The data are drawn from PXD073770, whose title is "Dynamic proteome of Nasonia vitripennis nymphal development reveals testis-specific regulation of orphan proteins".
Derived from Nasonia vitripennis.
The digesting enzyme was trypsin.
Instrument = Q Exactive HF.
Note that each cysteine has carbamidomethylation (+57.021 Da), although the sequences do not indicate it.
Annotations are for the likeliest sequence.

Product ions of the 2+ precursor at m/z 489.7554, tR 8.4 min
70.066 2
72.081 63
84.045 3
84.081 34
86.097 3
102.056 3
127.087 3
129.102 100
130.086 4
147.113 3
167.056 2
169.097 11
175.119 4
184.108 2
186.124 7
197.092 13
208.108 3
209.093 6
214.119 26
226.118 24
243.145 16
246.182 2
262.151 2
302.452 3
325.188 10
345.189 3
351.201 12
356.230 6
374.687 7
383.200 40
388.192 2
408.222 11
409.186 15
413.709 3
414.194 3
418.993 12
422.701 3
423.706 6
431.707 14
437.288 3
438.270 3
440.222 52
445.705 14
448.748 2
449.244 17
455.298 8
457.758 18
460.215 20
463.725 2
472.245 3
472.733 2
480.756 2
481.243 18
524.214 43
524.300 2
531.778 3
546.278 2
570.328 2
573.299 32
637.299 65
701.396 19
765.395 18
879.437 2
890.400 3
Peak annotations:
m/z 72.081: imm(V)
m/z 84.081: imm(K-17)
m/z 86.097: imm(L/I)
m/z 175.119: y1
m/z 186.124: a2
m/z 197.092: b2-17
m/z 214.119: b2
m/z 243.145: int(NK)
m/z 262.151: y2
m/z 325.188: b3-17
m/z 345.189: y3-64
m/z 351.201: y6-64^2
m/z 356.230: int(NKL)
m/z 374.687: y6-17^2
m/z 383.200: y6^2
m/z 408.222: y7-64^2
m/z 409.186: y3
m/z 431.707: y7-17^2
m/z 437.288: b4-18
m/z 438.270: b4-17
m/z 440.222: y7^2
m/z 455.298: b4
m/z 457.758: p-64^2
m/z 460.215: y4-64
m/z 481.243: p-17^2
m/z 524.214: y4
m/z 570.328: b5
m/z 573.299: y5-64
m/z 637.299: y5
m/z 701.396: y6-64
m/z 765.395: y6
m/z 879.437: y7
Possible identities:
  VNKLDM(+15.99)SR, 99%
Modifications: oxidation on M6
Intensity explained: 70%
Neutral mass: 977.496 Da
Stretches of unproven order: none